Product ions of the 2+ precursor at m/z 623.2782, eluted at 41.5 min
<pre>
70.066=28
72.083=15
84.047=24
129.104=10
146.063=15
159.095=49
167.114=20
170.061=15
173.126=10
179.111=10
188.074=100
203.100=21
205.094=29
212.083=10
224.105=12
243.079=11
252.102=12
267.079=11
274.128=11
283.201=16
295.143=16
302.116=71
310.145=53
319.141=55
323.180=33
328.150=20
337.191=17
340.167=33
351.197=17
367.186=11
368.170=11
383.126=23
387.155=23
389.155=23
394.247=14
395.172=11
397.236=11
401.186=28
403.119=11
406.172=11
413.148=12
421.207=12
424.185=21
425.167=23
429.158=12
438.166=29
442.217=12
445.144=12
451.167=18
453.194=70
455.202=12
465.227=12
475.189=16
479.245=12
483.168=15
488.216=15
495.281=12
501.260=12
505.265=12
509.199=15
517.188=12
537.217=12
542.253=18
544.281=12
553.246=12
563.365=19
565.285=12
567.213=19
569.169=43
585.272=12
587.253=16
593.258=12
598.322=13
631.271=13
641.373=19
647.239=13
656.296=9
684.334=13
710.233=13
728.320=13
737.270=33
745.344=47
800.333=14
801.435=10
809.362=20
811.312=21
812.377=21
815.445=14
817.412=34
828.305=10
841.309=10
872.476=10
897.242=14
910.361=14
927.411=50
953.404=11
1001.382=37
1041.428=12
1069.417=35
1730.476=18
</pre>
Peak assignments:
70.066	imm(P)
72.083	imm(V)
205.094	y1
302.116	y2-NH3
319.141	y2
328.150	internal PET
387.155	b3
401.186	y3-NH3
631.271	y5-NH3
728.320	y6-NH3
745.344	y6
811.312	b7-NH3
910.361	b8-NH3
927.411	b8
1041.428	b9
Peptide call: EEQNPETVNW (prob. 0.90)
Modified residues: none
Elemental formula: C53H76N14O21
Calculated monoisotopic mass: 1244.5309 Da
Protein match: Sorting nexin-16 (SNX16, P57768)
Position in protein: 94-103
Organism: Homo sapiens
Neutral mass: 1244.542 Da
Order taken from the database: E1-Q3, P5-V8

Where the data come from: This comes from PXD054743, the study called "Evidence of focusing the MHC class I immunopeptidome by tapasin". Origin (species): Homo sapiens. The study asks whether the peptide-editing chaperone tapasin focuses the MHC class I peptide repertoire toward high-affinity ligands. MHC class I peptides were eluted from 721.220 cells engineered to express tapasin and one of three closely related allomorphs: HLA-B*44:02 (tapasin dependent), HLA-B*44:05 (tapasin independent) or HLA-B*44:05 W147A (tapasin dependent). The peptides of each line were fractionated into pools and analysed by mass spectrometry. Sample details: strain: LCL 721.220; material: B-lymphoblast cell line; genotype: HLA-B*44:05 with tapasin; extract: MHC class I immunoaffinity purified peptides, acid eluted; fraction: 4. Protease: none. The data come from TripleTOF 5600.